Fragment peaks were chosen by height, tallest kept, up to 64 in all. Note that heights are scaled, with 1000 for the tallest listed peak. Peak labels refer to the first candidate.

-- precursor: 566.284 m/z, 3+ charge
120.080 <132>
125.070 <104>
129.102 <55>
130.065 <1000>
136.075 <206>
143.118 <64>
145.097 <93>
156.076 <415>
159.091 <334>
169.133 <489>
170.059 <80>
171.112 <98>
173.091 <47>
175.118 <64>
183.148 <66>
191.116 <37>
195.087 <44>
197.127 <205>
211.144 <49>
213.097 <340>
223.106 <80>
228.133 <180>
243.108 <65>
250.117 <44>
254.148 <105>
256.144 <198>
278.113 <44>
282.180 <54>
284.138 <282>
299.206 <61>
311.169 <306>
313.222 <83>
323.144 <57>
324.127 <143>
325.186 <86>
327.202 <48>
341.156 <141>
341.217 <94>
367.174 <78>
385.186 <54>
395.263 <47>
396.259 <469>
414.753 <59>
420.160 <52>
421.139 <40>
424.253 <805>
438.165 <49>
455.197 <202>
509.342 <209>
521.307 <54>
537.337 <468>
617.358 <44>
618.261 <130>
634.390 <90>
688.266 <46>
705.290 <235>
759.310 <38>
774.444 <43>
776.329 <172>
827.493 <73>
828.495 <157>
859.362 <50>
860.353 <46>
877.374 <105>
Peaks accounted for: 156.08 -> y1; 213.10 -> y2; 341.16 -> y3; 455.20 -> y4; 618.26 -> y5; 705.29 -> y6; 776.33 -> y7; 877.37 -> y8; 197.13 -> b2; 254.15 -> b3; 311.17 -> b4; 424.25 -> b5; 537.34 -> b6; 634.39 -> b7; 195.09 -> y2-H2O; 323.14 -> y3-H2O; 324.13 -> y3-NH3; 688.27 -> y6-NH3; 859.36 -> y8-H2O; 860.35 -> y8-NH3; 169.13 -> a2; 396.26 -> a5; 509.34 -> a6; 143.12 -> internal-GL-CO; 145.10 -> internal-TA-CO; 171.11 -> internal-GL; 173.09 -> internal-TA; 183.15 -> internal-IP-CO; 211.14 -> internal-IP; 228.13 -> internal-GGL; 243.11 -> internal-NQ; 250.12 -> internal-YN-CO; 256.14 -> internal-PW-CO; 278.11 -> internal-YN; 284.14 -> internal-PW; 327.20 -> internal-VGGL; 341.22 -> internal-GGLI; 367.17 -> internal-PWT-H2O; 385.19 -> internal-PWT; 136.08 -> imm. Y; 159.09 -> imm. W
Candidates:
* PVGGLIPWTASYNQGH [0.99]
Mods: none
Molecular formula: C78H113N21O22
Explained intensity: 75%
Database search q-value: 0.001
Organism: Nitrospira moscoviensis
Order not fixed by the main ion series: P1-V2

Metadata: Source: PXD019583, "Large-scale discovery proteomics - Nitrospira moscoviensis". Sample source (organism): Nitrospira moscoviensis. Sample conditions: run type: fraction series; strain: M-1; genome: NZ_CP011801.1; material: cells; medium: NOB mineral salts medium with nitrite; setting: membrane bioreactor, steady state; extract: soluble protein fraction, high pH reversed-phase fractionated; fraction: high pH fraction 6. Proteins were subjected to digestion with trypsin. Spectrometer: Q Exactive.